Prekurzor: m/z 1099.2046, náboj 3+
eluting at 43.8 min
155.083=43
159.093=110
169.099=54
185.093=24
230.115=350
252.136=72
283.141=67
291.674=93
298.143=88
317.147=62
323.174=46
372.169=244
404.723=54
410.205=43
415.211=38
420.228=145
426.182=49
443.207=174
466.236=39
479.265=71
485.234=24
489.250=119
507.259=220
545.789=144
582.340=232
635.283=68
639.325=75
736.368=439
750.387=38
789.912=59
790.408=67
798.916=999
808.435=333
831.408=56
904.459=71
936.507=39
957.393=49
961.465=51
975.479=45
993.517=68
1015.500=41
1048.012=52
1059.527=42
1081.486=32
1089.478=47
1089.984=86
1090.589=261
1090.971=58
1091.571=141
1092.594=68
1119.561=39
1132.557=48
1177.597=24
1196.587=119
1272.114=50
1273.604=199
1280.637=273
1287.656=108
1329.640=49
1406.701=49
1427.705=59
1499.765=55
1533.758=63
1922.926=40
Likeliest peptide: ANWAPVPSPTHDPKPAEAPMPAEPAPPGPASPGG (fairly high, 90%)
PTMs: none; Formula: C148H219N39O45S; Monoisotopic mass: 3294.5768 Da
Identified fragments:
- y_3, 230.115
- b_25(2+), 1280.637
- b_3, 372.169
- internal-PPGPAS, 507.259
- b_12, 1273.604
- b_4, 443.207
- internal-PAPPG, 420.228
- b_23(2+), 1196.587
- imm(W), 159.093
- internal-PAE, 298.143
- b_6, 639.325
- internal-PPG, 252.136
- y_11, 904.459
- internal-PSPTHD, 635.283
- b_31(2+), 1533.758
- y_4, 317.147
- b_20(2+), 1048.012
- b_25-NH3(2+), 1272.114
- b_4-NH3, 426.182
- internal-APPG, 323.174
- internal-PGPAS, 410.205
- y_12-H2O, 1015.500
- internal-PAEAP, 466.236
- a_4, 415.211
- y_6, 485.234

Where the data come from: The sample was prepared from Homo sapiens. Frag. method: HCD.